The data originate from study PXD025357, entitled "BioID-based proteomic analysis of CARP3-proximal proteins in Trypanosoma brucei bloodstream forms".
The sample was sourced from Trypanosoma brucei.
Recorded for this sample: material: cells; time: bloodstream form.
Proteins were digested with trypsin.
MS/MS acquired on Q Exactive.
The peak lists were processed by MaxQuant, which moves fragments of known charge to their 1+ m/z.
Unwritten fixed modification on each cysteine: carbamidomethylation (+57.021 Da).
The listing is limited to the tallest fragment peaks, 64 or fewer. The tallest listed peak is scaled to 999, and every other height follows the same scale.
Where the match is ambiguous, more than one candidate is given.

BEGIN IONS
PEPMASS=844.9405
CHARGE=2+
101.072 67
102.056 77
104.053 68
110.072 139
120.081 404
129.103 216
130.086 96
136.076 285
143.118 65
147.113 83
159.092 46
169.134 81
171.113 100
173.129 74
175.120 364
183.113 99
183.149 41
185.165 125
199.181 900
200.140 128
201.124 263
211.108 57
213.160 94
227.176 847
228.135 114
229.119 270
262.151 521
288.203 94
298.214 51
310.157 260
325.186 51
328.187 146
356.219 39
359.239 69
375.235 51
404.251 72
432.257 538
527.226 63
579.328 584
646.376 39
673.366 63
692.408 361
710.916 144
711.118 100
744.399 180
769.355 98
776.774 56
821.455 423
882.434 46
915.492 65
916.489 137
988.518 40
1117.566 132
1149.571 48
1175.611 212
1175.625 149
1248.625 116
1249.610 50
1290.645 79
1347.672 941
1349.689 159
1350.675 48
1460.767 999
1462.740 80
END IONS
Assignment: EVVLMENDILESLGK
Assignment confidence: almost certain, 99%
Formula: C73H125N17O26S
Theoretical neutral mass: 1687.8702 Da
Error: -2.2 ppm
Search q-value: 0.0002
Species: Trypanosoma brucei
Peaks accounted for:
1460.77 → y13
229.12 → b2
201.12 → a2
129.10 → y1-H2O
328.19 → b3
1117.57 → y10
1248.63 → y11
130.09 → y1-NH3
147.11 → y1
102.06 → a1
404.25 → y4
104.05 → M immonium
211.11 → b2-H2O
646.38 → y6